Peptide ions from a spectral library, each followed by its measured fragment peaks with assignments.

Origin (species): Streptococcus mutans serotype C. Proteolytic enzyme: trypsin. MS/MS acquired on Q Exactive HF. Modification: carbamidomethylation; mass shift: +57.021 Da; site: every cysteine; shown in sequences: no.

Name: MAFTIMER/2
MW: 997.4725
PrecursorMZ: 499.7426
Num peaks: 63
70.066 19
72.081 26
74.061 16 imm(T)
84.045 14 imm(E-H2O)
84.081 19
86.097 100 imm(L/I)
87.056 3
88.040 7
101.071 3
102.055 9 imm(E)
104.046 2
104.053 42 imm(M)
110.071 4
120.081 45 imm(F)
127.087 3
129.102 31
130.068 14
130.086 7
136.075 11
143.118 3
147.113 7
157.096 2
158.063 3
159.076 3
159.091 3
171.112 3
175.090 34 a2
175.119 14 y1
176.107 3
185.091 2
185.165 3
187.108 3
187.144 3 internal TI-CO
199.181 2
201.123 3
203.084 21 b2
211.179 3
215.137 2 internal TI
217.135 3
217.174 10
221.128 6 internal FT-CO
226.118 3
229.117 2
239.175 2
244.093 2
244.165 4
249.121 2 internal FT
262.119 2
286.148 2 y2-H2O
287.158 7
328.128 3
345.154 2
377.141 3
418.176 3 y3-NH3
435.201 13 y3
548.286 20 y4
561.319 2
649.334 31 y5
662.368 3
763.415 4
796.403 30 y6
867.440 14 y7
868.433 7
Confidence: 0.99

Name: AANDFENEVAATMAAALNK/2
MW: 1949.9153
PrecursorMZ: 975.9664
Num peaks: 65
136.077 6
143.082 14 b2
147.113 4 y1
186.086 4 internal AN
226.119 6
230.077 24 internal ND
235.108 5
244.094 6 internal EN
244.129 5 y2-NH3
257.124 13 b3
261.154 34 y2
277.118 4 internal FE
284.121 4
301.114 16 internal AND
355.124 4 b4-NH3
360.120 5
372.150 27 b4
374.189 4
374.239 26 y3
377.146 15 internal NDF
385.150 4
403.157 9
428.195 6
431.149 9
445.275 40 y4
446.208 12
446.273 4
456.182 6
466.157 5
474.200 18
475.193 4
491.222 7 a5
499.230 6
502.198 6 b5-NH3
506.190 5 internal NDFE
516.317 30 y5
517.243 13
519.223 6 b5
570.267 5
587.352 27 y6
588.274 5
648.264 5 b6
701.363 5 y7-NH3
718.394 21 y7
732.257 4
746.270 4
819.439 32 y8
857.290 7
874.312 15 b8-NH3
875.326 4
890.475 36 y9
891.326 8
891.499 6
892.347 5
961.512 100 y10
963.495 7
1060.582 48 y11
1061.602 23
1189.623 22 y12
1286.619 5
1303.665 27 y13
1432.711 23 y14
1433.696 6
1579.773 6 y15
1580.751 6
Confidence: 0.99

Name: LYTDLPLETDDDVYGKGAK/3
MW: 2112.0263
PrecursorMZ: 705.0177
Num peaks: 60
147.113 29 y1
157.133 42
169.133 34
175.119 14
183.149 47
185.129 10
185.165 10
187.107 9
197.128 10
201.123 13 y2-NH3
204.134 30
211.145 49
217.082 10
217.180 43
217.205 24
221.091 37
233.127 9
249.159 100 a2
258.144 11 y3-NH3
275.171 28 y3
277.154 27 b2
303.700 13
319.161 14
330.167 9 internal TDL
340.186 27 internal PLE
358.210 12
380.144 13 internal YTD
418.231 17
436.228 29
454.231 9
455.226 9
460.289 17 y5
493.229 9 b4
555.283 11
623.349 45 y6
680.359 14
701.379 40
722.424 12 y7
737.443 51
754.371 61 y14++
802.425 30
836.516 55
837.464 15
871.442 17
894.487 9
895.980 12
901.494 38
952.468 27 y9
970.509 13
1008.521 11
1009.507 12
1067.487 11 y10
1098.568 17
1104.600 13
1168.530 47 y11
1279.577 15 y12-H2O
1297.610 60 y12
1298.592 28
1410.671 16 y13
1507.688 32
Confidence: 0.99

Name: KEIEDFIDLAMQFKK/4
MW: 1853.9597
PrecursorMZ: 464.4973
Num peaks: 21
129.102 39 y1-H2O
147.113 9 y1
175.090 8
183.112 8
201.123 100
217.212 32
217.236 12
229.119 36
275.207 9 y2
276.170 11
303.086 35
331.143 10 internal AMQ
371.230 9 b3
422.274 7 y3
490.764 11 y8++
597.289 10 b5-H2O
615.297 33 b5
681.371 30 y5
696.497 7
752.413 48 y6
762.366 23 b6
Confidence: 0.99